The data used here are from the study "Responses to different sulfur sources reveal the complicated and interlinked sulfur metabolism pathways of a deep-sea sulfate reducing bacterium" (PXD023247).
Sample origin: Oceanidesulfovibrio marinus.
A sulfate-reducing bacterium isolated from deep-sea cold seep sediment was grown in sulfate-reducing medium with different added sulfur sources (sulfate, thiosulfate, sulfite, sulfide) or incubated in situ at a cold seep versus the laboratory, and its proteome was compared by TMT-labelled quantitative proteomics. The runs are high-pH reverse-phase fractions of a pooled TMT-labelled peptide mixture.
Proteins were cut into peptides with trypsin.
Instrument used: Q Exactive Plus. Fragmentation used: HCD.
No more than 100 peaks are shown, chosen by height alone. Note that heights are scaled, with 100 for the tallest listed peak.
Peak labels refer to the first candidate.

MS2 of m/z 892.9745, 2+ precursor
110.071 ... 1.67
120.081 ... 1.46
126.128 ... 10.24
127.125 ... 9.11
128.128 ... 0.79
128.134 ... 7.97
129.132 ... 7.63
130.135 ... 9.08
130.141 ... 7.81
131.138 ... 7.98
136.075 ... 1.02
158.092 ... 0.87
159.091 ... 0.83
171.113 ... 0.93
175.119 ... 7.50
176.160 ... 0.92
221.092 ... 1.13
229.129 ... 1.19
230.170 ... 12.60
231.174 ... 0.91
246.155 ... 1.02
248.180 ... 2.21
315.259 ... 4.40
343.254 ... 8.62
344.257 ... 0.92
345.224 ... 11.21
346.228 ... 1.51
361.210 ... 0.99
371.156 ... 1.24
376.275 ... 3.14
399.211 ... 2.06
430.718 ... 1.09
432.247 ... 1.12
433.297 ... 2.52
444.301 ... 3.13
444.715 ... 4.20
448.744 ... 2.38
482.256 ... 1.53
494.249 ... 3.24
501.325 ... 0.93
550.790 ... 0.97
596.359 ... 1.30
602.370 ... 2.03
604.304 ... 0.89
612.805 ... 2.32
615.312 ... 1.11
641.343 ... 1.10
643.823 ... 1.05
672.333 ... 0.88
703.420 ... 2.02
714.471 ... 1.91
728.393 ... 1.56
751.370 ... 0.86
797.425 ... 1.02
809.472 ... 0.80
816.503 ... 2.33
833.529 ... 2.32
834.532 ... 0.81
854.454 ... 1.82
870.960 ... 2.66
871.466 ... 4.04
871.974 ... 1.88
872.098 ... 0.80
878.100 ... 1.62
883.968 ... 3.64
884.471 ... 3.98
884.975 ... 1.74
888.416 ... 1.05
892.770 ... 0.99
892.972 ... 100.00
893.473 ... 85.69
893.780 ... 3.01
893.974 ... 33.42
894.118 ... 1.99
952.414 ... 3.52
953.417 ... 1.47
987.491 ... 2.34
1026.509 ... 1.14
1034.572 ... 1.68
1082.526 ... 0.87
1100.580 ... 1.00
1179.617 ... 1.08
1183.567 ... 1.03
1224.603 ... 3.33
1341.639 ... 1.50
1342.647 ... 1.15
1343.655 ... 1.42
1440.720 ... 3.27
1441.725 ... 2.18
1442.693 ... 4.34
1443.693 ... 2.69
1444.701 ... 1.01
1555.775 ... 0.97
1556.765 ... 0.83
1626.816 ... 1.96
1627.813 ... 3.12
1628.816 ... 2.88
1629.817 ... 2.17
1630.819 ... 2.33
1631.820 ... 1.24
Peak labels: 892.97 precursor(2+), 893.47 precursor(2+) 13C, 893.97 precursor(2+) 13C2, 230.17 intact tag, 345.22 y3, 126.13 tag reporter, 127.13 tag reporter, 130.14 tag reporter, 343.25 b1, 131.14 tag reporter, 128.13 tag reporter, 130.14 tag reporter, 129.13 tag reporter, 175.12 y1, 315.26 a1, 1442.69 y13, 884.47 precursor-H2O(2+) 13C, 883.97 precursor-H2O(2+), 952.41 y8-NH3, 1440.72 b11, 444.30 b2, 1443.69 y13 13C, 816.50 b6, 1441.73 b11 13C, 602.37 b4, 703.42 b5, 884.98 precursor-H2O(2+) 13C2, 1034.57 b7, 346.23 y3 13C, 1341.64 y12, 953.42 y8-NH3 13C, 120.08 imm F, 1343.66 y12 13C2, 229.13 y2-NH3, 1342.65 y12 13C, 1183.57 y10, 246.16 y2, 1444.70 y13 13C2, 501.33 b3, 171.11 internal VA, 344.26 b1 13C, 231.17 intact tag 13C, 604.30 y6, 1082.53 y9, 158.09 y1-NH3, 751.37 y7, 159.09 imm W, 128.13 tag reporter
Best candidate: (+229.16)-LTGTTIW(+31.99)FSGDVAR
Confidence: high
Alternative assignments: n/a
Mods: a TMT 6/10/11-plex tag on the N-terminus and dioxidation on W7
Mass error: +2.1 ppm
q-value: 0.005
From protein: MBL fold metallo-hydrolase (DQK91_14995, A0A6P1ZEC7)
Taxon: Oceanidesulfovibrio marinus
Neutral mass: 1783.934 Da